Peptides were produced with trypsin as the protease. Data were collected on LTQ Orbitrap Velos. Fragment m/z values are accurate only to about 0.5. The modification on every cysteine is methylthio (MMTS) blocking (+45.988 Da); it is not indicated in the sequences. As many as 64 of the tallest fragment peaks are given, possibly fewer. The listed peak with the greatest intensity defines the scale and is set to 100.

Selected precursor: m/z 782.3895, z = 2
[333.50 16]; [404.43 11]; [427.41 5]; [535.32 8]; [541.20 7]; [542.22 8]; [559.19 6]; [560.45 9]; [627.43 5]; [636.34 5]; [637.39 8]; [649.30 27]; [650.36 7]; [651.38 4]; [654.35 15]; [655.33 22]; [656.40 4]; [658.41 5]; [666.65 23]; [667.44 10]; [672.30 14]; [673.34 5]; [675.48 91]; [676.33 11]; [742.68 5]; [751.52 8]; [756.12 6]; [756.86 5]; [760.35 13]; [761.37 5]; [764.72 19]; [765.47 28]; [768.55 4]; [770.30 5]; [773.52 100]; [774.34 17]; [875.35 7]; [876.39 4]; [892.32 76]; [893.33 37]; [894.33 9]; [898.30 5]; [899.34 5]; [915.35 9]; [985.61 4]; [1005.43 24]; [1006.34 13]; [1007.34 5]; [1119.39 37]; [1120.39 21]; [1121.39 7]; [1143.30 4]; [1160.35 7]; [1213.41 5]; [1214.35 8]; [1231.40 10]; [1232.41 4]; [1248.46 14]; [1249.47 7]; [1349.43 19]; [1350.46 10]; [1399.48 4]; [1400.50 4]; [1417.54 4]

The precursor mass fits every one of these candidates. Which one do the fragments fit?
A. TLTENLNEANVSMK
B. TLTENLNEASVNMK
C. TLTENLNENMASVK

Selected: C, TLTENLNENMASVK. Compare the matched b and y ions: 12 for A, 12 for B and 17 for C.

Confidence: 99%
Peak labels: p-H2O^2 773.52, y12^2 675.48, y8 892.32, y8 M+1 893.33, y10 1119.39, y6 649.30, y9 1005.43, b6-NH3 655.33, y10 M+1 1120.39, y12 1349.43, b6-H2O 654.35, b6 672.30, y11 1248.46, y7-H2O 760.35, y9 M+1 1006.34, y4 404.43, y12 M+1 1350.46, b11 1231.40, y10^2 560.45, b8 915.35, b11-NH3 1214.35, y5 535.32, b5-NH3 542.22, y11 M+1 1249.47, y8-NH3 875.35, b5-H2O 541.20, b10 1160.35, y6 M+1 650.36, b5 559.19, b8-NH3 898.30, b6 M+1 673.34, b11-H2O 1213.41, b6-NH3 M+1 656.40, b11 M+1 1232.41, b13-H2O 1399.48, b10-NH3 1143.30, b13 1417.54, y8-NH3 M+1 876.39